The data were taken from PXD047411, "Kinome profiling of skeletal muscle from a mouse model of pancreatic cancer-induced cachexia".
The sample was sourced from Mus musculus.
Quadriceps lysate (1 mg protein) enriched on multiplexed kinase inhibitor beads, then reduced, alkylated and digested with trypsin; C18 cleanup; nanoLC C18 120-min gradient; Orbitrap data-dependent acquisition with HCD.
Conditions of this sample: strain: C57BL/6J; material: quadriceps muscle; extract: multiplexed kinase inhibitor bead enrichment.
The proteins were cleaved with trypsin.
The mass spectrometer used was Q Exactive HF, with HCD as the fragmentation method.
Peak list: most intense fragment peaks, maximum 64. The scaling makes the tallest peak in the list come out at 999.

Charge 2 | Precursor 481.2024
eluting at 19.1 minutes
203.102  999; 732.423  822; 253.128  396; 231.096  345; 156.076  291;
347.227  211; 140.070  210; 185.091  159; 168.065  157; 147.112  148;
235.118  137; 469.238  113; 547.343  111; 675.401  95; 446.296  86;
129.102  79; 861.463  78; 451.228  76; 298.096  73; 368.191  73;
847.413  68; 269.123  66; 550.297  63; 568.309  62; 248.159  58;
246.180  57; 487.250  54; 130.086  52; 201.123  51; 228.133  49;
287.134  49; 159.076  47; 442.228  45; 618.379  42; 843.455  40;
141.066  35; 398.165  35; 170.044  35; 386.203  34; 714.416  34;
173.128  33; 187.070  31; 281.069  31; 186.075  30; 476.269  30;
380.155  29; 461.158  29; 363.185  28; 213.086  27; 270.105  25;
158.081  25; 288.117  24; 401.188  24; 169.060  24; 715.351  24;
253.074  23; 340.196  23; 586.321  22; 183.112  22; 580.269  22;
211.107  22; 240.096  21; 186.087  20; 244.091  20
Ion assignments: no ion series assigned
Rank 1: unidentified